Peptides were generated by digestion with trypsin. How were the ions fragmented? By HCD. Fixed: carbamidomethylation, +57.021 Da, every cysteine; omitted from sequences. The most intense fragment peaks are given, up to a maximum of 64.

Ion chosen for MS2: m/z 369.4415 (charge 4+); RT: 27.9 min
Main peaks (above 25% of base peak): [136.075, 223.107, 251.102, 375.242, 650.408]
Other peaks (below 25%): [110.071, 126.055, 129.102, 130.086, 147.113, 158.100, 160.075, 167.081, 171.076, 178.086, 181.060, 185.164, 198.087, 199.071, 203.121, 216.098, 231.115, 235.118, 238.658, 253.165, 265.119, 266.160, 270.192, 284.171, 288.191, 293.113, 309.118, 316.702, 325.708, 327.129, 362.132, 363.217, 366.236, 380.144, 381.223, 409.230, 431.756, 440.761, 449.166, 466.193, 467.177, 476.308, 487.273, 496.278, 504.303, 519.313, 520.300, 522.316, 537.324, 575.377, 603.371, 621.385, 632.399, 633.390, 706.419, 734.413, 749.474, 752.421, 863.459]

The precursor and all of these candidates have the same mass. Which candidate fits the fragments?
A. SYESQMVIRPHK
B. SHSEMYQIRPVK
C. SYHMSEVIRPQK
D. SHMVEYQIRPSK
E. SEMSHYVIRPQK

Answer: A
Compare the matched b and y ions: 12 for A, 1 for B, 2 for C, 1 for D and 1 for E.

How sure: 0.99
Assignments: 110.07 imm. H, 129.10 y1-H2O, 130.09 y1-NH3, 136.08 imm. Y, 147.11 y1, 198.09 internal SQ-H2O, 203.12 internal MV-CO, 216.10 internal SQ, 223.11 a2, 231.12 internal MV, 235.12 internal PH, 251.10 b2, 265.12 internal YE-CO, 266.16 y2-H2O, 270.19 internal IR, 284.17 y2, 293.11 internal YE, 325.71 y5^2+, 362.13 b3-H2O, 375.24 y6^2+, 380.14 b3, 381.22 y3, 440.76 y7^2+, 449.17 b4-H2O, 467.18 b4, 496.28 y8-NH3^2+, 504.30 internal IRPH, 519.31 y4-H2O, 520.30 y4-NH3, 537.32 y4, 650.41 y5, 749.47 y6